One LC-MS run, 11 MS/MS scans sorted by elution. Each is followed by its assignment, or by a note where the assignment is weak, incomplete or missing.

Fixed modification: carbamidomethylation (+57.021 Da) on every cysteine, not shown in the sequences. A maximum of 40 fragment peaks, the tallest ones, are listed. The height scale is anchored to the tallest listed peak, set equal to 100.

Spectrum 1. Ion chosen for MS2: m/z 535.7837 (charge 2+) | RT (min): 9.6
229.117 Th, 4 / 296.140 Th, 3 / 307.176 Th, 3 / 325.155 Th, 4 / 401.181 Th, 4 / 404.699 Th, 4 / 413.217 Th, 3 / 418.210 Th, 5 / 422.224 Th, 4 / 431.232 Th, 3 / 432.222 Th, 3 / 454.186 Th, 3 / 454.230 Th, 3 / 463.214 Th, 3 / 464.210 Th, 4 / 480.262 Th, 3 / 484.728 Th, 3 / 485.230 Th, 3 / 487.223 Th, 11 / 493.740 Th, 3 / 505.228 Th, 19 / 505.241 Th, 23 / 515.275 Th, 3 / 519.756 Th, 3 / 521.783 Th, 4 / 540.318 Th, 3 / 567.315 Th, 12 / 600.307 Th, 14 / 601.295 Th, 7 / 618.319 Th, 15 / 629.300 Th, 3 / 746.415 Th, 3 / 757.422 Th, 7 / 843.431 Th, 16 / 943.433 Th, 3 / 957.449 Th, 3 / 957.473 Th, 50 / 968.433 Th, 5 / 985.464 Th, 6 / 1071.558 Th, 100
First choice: IND(-h2o)KLSQDR
Match probability: 0.90
Formula: C44H75N15O16
Calculated monoisotopic mass: 1069.5516 Da
Fragment assignments: y3 = 418.21, y4 = 505.24, y5 = 618.32, y6 = 746.42, y7 = 843.43, y7^2 = 422.22, y8 = 957.47, b3 = 325.16, y3-NH3 = 401.18, y4-H2O = 487.22, y5-H2O = 600.31, y5-NH3 = 601.30, y7-H2O^2 = 413.22

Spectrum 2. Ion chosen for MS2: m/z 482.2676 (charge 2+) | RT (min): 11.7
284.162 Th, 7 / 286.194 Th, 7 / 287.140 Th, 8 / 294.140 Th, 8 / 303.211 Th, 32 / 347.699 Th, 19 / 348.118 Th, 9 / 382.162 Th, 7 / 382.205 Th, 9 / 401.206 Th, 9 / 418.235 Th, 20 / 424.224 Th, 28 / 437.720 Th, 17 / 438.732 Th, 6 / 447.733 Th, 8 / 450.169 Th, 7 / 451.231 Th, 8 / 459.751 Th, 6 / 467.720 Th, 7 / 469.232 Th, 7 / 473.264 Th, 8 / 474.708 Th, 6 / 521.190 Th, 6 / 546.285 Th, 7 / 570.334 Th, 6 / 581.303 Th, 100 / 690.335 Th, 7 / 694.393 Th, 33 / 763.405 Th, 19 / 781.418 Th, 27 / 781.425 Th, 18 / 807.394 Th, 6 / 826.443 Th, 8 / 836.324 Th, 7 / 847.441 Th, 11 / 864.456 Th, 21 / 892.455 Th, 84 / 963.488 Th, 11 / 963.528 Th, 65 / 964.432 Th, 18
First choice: VTS(-h2o)LYDKR
Match probability: 0.50
Close rivals: VT(-h2o)SLYDKR (prob. 0.35)
Fragment assignments for the first candidate: y2 = 303.21, y3 = 418.24, y4 = 581.30, y5 = 694.39, y5^2 = 347.70, y6 = 763.41, y6^2 = 382.21, y7 = 864.46, b5 = 546.29, y3-NH3 = 401.21, y7-NH3 = 847.44, y7-NH3^2 = 424.22, p-H2O^2 = 473.26

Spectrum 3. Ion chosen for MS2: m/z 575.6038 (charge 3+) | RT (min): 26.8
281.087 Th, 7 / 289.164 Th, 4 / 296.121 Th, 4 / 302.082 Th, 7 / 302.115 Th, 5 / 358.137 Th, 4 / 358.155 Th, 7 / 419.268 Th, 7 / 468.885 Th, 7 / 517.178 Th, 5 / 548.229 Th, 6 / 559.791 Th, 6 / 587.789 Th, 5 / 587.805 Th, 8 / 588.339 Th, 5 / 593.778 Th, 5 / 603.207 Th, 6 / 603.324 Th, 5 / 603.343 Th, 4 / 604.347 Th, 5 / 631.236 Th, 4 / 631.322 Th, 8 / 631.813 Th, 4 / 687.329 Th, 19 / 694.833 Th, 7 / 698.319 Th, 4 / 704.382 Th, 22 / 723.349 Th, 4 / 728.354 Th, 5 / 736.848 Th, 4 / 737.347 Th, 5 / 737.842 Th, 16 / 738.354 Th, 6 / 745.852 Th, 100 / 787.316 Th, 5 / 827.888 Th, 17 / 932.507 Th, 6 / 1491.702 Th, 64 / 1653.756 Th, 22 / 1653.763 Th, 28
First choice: AYNNSGGEN(deam)ITWNRK
Match probability: 0.40
Close rivals: AYNN(deam)SGGENITWNRK (prob. 0.30); AYN(deam)NSGGENITWNRK (prob. 0.20)
Fragment assignments for the first candidate: y4 = 603.34, y5 = 704.38, y7 = 932.51, y9^2 = 559.79, y11^2 = 631.81, y13^2 = 745.85, y14 = 1653.76, y13-H2O^2 = 736.85, y13-NH3^2 = 737.35

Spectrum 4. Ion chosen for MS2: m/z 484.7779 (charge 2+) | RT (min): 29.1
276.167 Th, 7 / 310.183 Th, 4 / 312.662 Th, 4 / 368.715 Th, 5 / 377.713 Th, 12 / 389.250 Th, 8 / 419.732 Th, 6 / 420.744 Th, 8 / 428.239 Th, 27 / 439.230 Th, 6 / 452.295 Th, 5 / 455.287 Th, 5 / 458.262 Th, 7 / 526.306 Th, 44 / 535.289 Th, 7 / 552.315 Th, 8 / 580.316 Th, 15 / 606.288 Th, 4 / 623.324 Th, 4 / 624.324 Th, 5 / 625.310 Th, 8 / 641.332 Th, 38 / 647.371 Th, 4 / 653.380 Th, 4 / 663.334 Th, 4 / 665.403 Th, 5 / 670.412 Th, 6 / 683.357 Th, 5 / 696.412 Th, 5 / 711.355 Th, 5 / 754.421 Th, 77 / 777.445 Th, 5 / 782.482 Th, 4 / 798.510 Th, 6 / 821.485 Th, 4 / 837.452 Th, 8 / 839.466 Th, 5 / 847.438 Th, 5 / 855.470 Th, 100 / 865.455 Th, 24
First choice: ITLDHITR
Match probability: 0.95
Close rivals: ITLDHLTR (prob. 0.05)
Formula: C42H73N13O13
Calculated monoisotopic mass: 967.5451 Da
Peptide ends: one end was not made by the enzyme
Fragment assignments for the first candidate: y2 = 276.17, y3 = 389.25, y4 = 526.31, y5 = 641.33, y6 = 754.42, y6^2 = 377.71, y7 = 855.47, y7^2 = 428.24, b5 = 580.32, y5-H2O = 623.32, y5-NH3^2 = 312.66, y6-H2O^2 = 368.72, y7-H2O = 837.45, a5 = 552.32

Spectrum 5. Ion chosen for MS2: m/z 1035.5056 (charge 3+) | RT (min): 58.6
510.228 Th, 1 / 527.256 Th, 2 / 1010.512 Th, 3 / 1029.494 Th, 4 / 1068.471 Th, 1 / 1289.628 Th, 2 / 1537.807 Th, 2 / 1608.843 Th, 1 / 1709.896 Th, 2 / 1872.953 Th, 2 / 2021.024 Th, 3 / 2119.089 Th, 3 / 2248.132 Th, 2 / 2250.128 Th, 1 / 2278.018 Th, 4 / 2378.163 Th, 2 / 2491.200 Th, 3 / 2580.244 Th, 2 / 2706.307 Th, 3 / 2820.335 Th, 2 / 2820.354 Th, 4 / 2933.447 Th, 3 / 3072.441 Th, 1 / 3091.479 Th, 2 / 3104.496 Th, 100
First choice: GNLNQSNEEVFYTAGPNTNTTHSPSILAK
Match probability: 0.90
Formula: C133H206N38O48
Calculated monoisotopic mass: 3103.4847 Da
Peptide ends: one end was not made by the enzyme
Fragment assignments: y15 = 1537.81, y16 = 1608.84, y17 = 1709.90, y18 = 1872.95, y19^2 = 1010.51, y20 = 2119.09, y21 = 2248.13, y23 = 2491.20, y24^2 = 1289.63, y25 = 2706.31, y26 = 2820.34, y27 = 2933.45, b5 = 527.26, b5-NH3 = 510.23, b10-NH3 = 1068.47, p-H2O^3 = 1029.49, p = 3104.50

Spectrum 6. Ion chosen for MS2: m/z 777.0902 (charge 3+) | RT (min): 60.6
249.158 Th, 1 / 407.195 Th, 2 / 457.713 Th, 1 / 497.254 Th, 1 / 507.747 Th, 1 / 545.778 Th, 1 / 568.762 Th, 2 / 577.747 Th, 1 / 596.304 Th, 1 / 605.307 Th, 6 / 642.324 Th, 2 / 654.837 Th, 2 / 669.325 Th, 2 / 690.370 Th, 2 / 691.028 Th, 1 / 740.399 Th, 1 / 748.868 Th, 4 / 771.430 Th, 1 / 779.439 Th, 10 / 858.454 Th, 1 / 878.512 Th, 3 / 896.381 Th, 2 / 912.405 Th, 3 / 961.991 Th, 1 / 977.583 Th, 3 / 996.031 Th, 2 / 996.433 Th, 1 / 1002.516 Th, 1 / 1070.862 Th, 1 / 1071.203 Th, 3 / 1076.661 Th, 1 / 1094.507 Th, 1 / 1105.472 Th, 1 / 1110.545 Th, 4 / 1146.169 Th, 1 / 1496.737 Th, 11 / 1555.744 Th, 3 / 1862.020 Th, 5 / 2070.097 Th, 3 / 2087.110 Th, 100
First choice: LQPESQNLNEVVVVGYGVQKK at M+1
Match probability: 0.45
Close rivals: LQPESQNLN(deam)EVVVVGYGVQKK (prob. 0.15); LQPESQN(deam)LNEVVVVGYGVQKK (prob. 0.15); LQPESQ(deam)NLNEVVVVGYGVQKK (prob. 0.10)
Fragment assignments for the first candidate: y7 = 779.44, y8 = 878.51, y9 = 977.58, y10 = 1076.66, y19 = 2087.11, y19-NH3 = 2070.10, int(PESQNL) = 669.33

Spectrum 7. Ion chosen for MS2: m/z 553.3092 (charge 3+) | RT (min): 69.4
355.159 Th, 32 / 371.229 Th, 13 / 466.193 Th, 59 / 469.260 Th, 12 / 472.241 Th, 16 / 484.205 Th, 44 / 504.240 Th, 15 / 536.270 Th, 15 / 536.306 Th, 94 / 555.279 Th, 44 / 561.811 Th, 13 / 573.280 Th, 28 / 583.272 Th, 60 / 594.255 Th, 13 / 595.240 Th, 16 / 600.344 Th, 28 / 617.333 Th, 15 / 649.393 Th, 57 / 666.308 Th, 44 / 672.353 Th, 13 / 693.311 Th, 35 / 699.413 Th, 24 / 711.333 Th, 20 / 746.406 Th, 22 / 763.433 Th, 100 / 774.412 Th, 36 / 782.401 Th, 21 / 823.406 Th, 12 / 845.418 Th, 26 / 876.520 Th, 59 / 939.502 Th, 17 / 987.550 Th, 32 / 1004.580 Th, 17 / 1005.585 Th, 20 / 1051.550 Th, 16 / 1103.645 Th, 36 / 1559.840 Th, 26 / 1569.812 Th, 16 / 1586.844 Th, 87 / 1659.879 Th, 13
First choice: VT(-h2o)DKEVQINIFEIK
Match probability: 0.20
Close rivals: VTD(-h2o)KEVQINIFEIK (prob. 0.10); VTDKE(-h2o)VQINIFEIK (prob. 0.05)
Fragment assignments for the first candidate: y4 = 536.31, y5 = 649.39, y6 = 763.43, y7 = 876.52, y8 = 1004.58, y9 = 1103.65, b5 = 555.28, b7 = 782.40, b10^2 = 561.81, y3-H2O = 371.23, y6-NH3 = 746.41, y8-NH3 = 987.55, int(DKEV) = 472.24, y8 13C = 1005.59

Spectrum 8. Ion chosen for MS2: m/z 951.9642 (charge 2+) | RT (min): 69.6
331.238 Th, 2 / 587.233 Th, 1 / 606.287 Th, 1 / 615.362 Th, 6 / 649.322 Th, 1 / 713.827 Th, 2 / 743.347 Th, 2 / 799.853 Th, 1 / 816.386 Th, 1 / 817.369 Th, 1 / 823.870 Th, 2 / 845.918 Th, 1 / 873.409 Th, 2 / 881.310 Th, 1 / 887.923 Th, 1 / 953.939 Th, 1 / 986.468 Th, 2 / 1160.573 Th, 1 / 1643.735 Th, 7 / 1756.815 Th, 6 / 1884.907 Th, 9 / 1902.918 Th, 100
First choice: LSANGYHEIGMDHFALK
Match probability: 0.90
Formula: C85H127N23O25S
Calculated monoisotopic mass: 1901.9094 Da
Peptide ends: one end was not made by the enzyme
Fragment assignments: y3 = 331.24, y5 = 615.36, y10 = 1160.57, y11^2 = 649.32, y14^2 = 816.39, b6 = 606.29, b7 = 743.35, b15 = 1643.74, b16 = 1756.82, p = 1902.92

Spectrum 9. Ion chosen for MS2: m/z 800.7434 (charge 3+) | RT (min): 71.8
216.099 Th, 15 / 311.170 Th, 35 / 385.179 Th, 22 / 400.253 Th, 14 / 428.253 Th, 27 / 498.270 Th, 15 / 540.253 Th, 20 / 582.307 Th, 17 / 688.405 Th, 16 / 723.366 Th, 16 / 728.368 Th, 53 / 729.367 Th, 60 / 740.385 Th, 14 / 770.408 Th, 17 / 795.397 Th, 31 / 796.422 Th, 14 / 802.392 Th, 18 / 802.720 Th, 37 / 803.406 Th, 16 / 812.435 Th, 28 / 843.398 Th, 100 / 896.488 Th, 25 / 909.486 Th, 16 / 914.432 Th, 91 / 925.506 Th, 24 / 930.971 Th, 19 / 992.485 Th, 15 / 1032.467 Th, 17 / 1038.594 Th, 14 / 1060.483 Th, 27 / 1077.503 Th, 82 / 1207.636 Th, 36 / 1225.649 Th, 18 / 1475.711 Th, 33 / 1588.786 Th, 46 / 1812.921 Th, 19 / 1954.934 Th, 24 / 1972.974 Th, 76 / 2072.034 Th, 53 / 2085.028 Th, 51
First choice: NTLVNGGGVILEGVYADGTPNT(-h2o)TR
Match probability: 0.10
Close rivals: NTLVNGGGVILEGVYADGTPNTT(-h2o)R (prob. 0.10); NTLVNGGGVILEGVYADGT(-h2o)PNTTR (prob. 0.10)
Fragment assignments for the first candidate: y7 = 728.37, y8 = 843.40, y9 = 914.43, y10 = 1077.50, y14 = 1475.71, y15 = 1588.79, y20 = 1972.97, y21 = 2072.03, b2 = 216.10, b4 = 428.25, b9 = 812.44, b10 = 925.51, b11 = 1038.59, y10-NH3 = 1060.48, y14-H2O^2 = 729.37, y20-H2O = 1954.93, b3-H2O = 311.17, b9-NH3 = 795.40, b13-NH3 = 1207.64, b19-H2O = 1812.92, a4 = 400.25

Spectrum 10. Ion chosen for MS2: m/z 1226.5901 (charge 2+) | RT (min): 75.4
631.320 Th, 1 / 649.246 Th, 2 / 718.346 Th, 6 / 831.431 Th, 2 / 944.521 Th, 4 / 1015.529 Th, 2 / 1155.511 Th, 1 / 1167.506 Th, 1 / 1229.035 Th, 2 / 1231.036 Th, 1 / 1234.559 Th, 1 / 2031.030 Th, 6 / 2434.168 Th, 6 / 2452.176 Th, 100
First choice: SGYDPEIGSFNQNVLLSGIDNGR
Match probability: 0.90
Formula: C105H162N30O38
Calculated monoisotopic mass: 2451.1666 Da
Peptide ends: one end was not made by the enzyme
Fragment assignments: y6 = 631.32, y7 = 718.35, y8 = 831.43, y9 = 944.52, y19^2 = 1015.53, b6 = 649.25, b11 = 1167.51, p = 2452.18

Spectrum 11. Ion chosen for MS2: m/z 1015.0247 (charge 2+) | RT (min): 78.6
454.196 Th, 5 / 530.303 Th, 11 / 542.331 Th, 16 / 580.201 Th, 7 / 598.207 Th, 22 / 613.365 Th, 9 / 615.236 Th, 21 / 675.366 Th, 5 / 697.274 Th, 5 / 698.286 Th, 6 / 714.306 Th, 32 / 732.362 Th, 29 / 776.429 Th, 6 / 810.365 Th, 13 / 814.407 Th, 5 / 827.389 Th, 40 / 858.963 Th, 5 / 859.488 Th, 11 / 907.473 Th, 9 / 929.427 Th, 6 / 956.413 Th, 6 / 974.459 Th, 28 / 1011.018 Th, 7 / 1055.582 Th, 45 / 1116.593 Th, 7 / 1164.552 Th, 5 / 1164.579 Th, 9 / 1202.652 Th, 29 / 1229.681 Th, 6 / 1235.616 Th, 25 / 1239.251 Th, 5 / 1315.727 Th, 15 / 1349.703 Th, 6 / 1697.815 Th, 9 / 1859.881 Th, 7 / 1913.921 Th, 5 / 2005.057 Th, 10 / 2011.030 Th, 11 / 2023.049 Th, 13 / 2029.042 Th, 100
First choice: N(deam)GAQNEVIFPIISDGNAIR
Match probability: 0.45
Close rivals: NGAQN(deam)EVIFPIISDGNAIR (prob. 0.20); NGAQ(deam)NEVIFPIISDGNAIR (prob. 0.20)
Fragment assignments for the first candidate: y5 = 530.30, y7 = 732.36, y10 = 1055.58, y11 = 1202.65, y12 = 1315.73, b6 = 615.24, b7 = 714.31, b8 = 827.39, b9 = 974.46, b6-NH3 = 598.21, b7-NH3 = 697.27, b8-NH3 = 810.37, p = 2029.04

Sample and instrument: The sample comes from Flavobacterium johnsoniae. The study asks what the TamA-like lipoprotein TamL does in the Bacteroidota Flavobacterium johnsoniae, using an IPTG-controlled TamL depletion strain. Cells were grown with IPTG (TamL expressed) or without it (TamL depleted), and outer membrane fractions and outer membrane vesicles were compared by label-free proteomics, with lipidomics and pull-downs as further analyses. The sample: medium: CYE medium. Protease used: trypsin. For these measurements the instrument was timsTOF Pro.